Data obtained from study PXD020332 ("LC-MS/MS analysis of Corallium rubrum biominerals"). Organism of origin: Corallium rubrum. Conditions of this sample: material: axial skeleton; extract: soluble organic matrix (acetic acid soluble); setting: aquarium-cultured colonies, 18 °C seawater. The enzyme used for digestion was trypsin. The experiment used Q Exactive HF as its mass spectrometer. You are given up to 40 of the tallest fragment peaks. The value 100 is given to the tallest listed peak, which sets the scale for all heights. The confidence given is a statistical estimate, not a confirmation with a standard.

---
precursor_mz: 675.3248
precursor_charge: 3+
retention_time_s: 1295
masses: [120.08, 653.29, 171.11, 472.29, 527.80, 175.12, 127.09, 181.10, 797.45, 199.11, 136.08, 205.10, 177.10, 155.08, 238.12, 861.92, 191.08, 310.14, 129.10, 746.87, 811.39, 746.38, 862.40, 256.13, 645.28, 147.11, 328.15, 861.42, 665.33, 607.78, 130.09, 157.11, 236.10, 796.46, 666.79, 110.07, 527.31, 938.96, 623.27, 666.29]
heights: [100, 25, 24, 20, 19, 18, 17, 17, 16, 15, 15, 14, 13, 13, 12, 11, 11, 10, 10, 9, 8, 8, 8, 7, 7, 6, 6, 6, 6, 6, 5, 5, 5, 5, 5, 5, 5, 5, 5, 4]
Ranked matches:
1. FGPTEYC[Carbamidomethyl]N[Deamidated]TRPVQ[Deamidated]PISR | 99%
PTMs: carbamidomethylation on C7, deamidation on N8 and deamidation on Q13 | Elemental formula: C88H134N24O29S | Theoretical neutral mass: 2022.9469 Da | Share of listed intensity explained: 75% | Protein: Scleritin (I1VRM5) | Position in protein: 124-140 | Order taken from the database: C7-N8, T9-R10, P11-Q13, P14-S16
Annotation: 175.12 = y1, 472.29 = y4, 797.45 = y7, 527.80 = y9(2+), 665.33 = y11(2+), 746.87 = y12(2+), 811.39 = y13(2+), 861.92 = y14(2+), 938.96 = y16(2+), 205.10 = b2, 157.11 = y1-18, 177.10 = a2, 127.09 = int(GP-28), 155.08 = int(GP), 171.11 = int(PT-28), 181.10 = int(PT-18), 199.11 = int(PT), 238.12 = int(GPT-18), 256.13 = int(GPT), 310.14 = int(PTE-18), 328.15 = int(PTE), 120.08 = immonium F, 136.08 = immonium Y